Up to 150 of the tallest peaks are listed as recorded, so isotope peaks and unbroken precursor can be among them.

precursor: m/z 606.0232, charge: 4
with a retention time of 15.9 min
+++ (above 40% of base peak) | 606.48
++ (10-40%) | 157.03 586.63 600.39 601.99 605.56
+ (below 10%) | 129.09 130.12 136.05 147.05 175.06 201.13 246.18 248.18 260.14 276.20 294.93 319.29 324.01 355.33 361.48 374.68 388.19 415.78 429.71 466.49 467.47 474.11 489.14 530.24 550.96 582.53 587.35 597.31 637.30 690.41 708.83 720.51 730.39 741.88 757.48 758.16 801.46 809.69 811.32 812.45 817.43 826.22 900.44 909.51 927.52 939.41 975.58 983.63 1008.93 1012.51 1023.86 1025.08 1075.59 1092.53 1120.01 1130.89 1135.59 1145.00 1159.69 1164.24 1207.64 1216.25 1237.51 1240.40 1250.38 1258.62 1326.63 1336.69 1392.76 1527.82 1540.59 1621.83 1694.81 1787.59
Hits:
  RSSTSSDHFSASECSSQGGFKTK (secure, 99%)
Modified residues: none; Chemical formula: C98H153N31O39S; Error: -1.1 ppm; Intensity explained: 23%; Backbone bonds with an ion: 13 of 22; Protein's organism: Mus musculus; Neutral mass: 2420.064 Da; Stretches of unproven order: R1-S5, S6-D7, S15-Q17, G18-F20
Peak assignments:
y1: 147.05
y2: 248.18
b5^2+: 260.14
y6^2+: 319.29
b7^2+: 361.48
b8^2+: 429.71
b11^2+: 582.53
y11^2+: 586.63
y17-NH3^3+ or y17-H2O^3+: 600.39
y6: 637.30
b13^2+: 690.41
y14^2+: 708.83
b14^2+: 741.88
y9: 939.41
b20^2+: 1023.86
b10-NH3: 1075.59
b10: 1092.53
b12: 1250.38
y12: 1258.62

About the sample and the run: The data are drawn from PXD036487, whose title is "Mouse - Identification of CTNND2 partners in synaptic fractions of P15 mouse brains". Organism: Mus musculus. Brain subcellular fractionation gave CHAPS-solubilised synaptic membranes; co-IP used anti-CTNND2 or IgG cross-linked to protein G magnetic beads; on-bead trypsin/LysC digestion; C18 StageTip desalting; LC-MS/MS on an Orbitrap Fusion. enzyme=trypsin. Acquisition details: instrument Orbitrap Fusion, fragmentation HCD. The fragment scans are low resolution (about ±0.5 m/z).